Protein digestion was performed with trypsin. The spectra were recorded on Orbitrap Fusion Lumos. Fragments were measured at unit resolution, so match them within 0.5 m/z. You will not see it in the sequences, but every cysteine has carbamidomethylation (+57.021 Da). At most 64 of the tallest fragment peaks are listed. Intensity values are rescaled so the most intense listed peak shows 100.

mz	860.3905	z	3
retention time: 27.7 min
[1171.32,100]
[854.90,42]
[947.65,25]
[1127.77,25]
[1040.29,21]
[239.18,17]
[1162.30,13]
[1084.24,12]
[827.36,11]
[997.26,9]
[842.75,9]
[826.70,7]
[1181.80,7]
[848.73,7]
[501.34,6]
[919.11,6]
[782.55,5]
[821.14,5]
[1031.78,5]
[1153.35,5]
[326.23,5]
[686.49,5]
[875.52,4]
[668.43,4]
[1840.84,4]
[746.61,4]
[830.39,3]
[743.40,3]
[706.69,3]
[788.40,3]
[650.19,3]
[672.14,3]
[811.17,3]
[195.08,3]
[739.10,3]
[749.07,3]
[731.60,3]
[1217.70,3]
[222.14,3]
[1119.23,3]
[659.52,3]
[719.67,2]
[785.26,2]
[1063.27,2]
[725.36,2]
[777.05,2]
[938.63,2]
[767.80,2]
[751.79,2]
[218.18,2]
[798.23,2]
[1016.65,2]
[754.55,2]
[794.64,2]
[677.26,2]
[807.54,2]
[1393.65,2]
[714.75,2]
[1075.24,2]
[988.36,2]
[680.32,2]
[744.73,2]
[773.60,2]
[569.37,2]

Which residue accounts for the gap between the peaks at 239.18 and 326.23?
For a gap of 87.05, the match is serine (S), with residue mass 87.03.

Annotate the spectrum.
y2 (218.18); y5 (501.34); y14++ (739.10); y15++ (782.55); y17++ (875.52); y18++ (919.11); y19++ (947.65); y20++ (997.26); y22++ (1084.24); y23++ (1127.77); y24++ (1171.32); b2 (239.18); b3 (326.23); b8 (743.40); b9 (830.39); b11 (1016.65); b21++ (1040.29); b24++ (1181.80); y19-H2O++ (938.63); y24-H2O++ (1162.30); b6-H2O (569.37); b7-H2O (668.43); b8-H2O (725.36)

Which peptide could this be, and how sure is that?
THSSSSVGSGESSQTRSQSSNPGEAK
Conf.: 0.99

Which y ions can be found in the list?
y2, y5, y14, y15, y17, y18, y19, y20, y22, y23 and y24.